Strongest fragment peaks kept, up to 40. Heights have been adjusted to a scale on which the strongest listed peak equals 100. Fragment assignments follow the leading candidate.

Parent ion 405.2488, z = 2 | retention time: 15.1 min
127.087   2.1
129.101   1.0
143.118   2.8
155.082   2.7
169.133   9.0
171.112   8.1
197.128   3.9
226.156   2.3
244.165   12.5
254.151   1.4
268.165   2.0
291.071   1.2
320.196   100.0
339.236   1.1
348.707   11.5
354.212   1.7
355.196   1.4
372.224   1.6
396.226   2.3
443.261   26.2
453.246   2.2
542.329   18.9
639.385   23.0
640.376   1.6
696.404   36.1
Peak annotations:
y2: 244.17
y3: 372.22
y4: 443.26
y5: 542.33
y6: 639.39
y6(2+): 320.20
y7: 696.40
y7(2+): 348.71
b2: 171.11
b3: 268.17
y1-H2O: 129.10
y2-H2O: 226.16
y3-H2O: 354.21
y3-NH3: 355.20
a2: 143.12
internal-GP-CO: 127.09
internal-GP: 155.08
internal-PV-CO: 169.13
internal-PV: 197.13
internal-GPV: 254.15
internal-PVAQ: 396.23
Match: LGPVAQPK, very strong, 99%
Modifications: none
Precursor mass error: +2.9 ppm
Matched intensity: 98%
Bond coverage: 6 of 7
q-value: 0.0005
Taxon: Cannabis sativa

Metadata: Sample source (organism): Cannabis sativa. Sample conditions: material: hypocotyl; treatment: cadmium + silicon. The sample was digested using trypsin. Spectra were acquired by CID fragmentation; the instrument was TripleTOF 6600.